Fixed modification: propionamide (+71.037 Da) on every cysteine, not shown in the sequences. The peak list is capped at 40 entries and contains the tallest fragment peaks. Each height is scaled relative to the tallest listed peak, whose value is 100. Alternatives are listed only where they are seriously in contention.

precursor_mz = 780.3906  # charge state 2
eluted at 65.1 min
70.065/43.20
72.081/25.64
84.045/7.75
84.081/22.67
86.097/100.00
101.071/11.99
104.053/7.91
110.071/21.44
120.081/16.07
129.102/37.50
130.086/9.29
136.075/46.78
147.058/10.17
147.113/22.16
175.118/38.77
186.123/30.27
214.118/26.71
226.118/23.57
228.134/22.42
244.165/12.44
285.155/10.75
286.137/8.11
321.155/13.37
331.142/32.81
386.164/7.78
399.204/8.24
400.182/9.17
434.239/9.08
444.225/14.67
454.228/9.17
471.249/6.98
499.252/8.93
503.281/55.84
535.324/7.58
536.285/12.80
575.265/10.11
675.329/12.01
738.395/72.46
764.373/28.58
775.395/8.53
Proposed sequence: GDINVCIVGDPSTAK (fairly confident)
Mods: only the fixed ones
Theoretical neutral mass: 1558.7661 Da
Identified fragments: 70.065 [P immonium]; 72.081 [V immonium]; 84.081 [K-NH3 immonium]; 86.097 [L/I immonium]; 129.102 [y(1)-H2O]; 130.086 [y(1)-NH3]; 147.113 [y(1)]; 286.137 [b(3)]; 400.182 [b(4)]; 444.225 [CIVG internal]; 499.252 [b(5)]; 503.281 [y(5)]; 675.329 [y(7)]

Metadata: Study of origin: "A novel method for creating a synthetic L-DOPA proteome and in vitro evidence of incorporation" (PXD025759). The specimen is from Homo sapiens. Sample details: strain: SH-SY5Y; material: cell lysate tryptic digest (pooled, untreated cells); treatment: none (unconverted control digest); dose: none. Digestion enzyme: trypsin. The peptides were measured on Q Exactive.